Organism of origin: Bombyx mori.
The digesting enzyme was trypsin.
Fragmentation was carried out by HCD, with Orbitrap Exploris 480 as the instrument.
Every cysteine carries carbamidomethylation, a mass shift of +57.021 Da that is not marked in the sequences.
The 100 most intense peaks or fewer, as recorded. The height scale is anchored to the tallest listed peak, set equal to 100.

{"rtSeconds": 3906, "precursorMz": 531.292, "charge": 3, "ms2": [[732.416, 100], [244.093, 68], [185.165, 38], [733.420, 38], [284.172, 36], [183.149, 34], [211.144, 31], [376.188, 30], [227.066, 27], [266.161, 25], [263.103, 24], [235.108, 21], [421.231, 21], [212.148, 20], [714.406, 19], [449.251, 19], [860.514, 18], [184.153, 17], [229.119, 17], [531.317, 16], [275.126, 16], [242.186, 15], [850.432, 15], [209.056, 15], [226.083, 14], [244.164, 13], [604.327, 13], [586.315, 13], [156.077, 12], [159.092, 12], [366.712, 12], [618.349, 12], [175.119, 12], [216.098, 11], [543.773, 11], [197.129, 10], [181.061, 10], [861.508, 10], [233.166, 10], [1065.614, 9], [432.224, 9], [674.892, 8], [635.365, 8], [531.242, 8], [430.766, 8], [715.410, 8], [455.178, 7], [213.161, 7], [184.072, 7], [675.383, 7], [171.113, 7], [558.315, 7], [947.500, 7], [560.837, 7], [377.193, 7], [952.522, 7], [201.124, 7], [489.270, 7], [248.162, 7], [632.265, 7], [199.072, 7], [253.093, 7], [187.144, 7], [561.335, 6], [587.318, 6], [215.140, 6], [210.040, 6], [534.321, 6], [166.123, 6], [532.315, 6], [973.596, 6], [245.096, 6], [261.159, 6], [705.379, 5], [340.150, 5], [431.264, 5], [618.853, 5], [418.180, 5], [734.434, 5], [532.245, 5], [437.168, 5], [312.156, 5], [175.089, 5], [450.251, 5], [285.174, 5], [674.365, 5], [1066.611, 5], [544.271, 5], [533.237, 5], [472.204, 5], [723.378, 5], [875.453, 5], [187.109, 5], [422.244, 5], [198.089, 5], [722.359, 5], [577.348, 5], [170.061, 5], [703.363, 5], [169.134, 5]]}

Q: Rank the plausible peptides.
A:
#1 DQLDFLKPTIHHK: 99%

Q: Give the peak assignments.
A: a2 216.098, b2-H2O 226.083, b2-NH3 227.066, b2 244.093, b2+i 245.096, y2-H2O 266.161, y2 284.172, y2+i 285.174, b3-NH3 340.150, y6(2+) 366.712, int LDF 376.188, int LDF+i 377.193, y3 421.231, y7-NH3(2+) 422.244, int PTIH 449.251, int PTIH+i 450.251, b4-NH3 455.178, b4 472.204, int LDFL 489.270, y4 534.321, y9(2+) 560.837, y9(2+)+i 561.335, int PTIHH 586.315, int PTIHH+i 587.318, y10(2+) 618.349, y10(2+)+i 618.853, y5 635.365, y11(2+) 674.892, y6-H2O 714.406, y6-H2O+i 715.410, b12(2+) 723.378, y6 732.416, y6+i 733.420, y7 860.514, y8 973.596

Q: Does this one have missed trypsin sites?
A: Missed sites: 0.

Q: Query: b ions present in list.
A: b2, b4 and b12.

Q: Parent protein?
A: Phosphoribosylaminoimidazole carboxylase (732910, Q1HQ66), residues 256 to 268; it is shared, with other genes numbering 1.

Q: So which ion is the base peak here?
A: Identity of m/z 732.416: y6 - the last 6 residues (PTIHHK), charge 1+.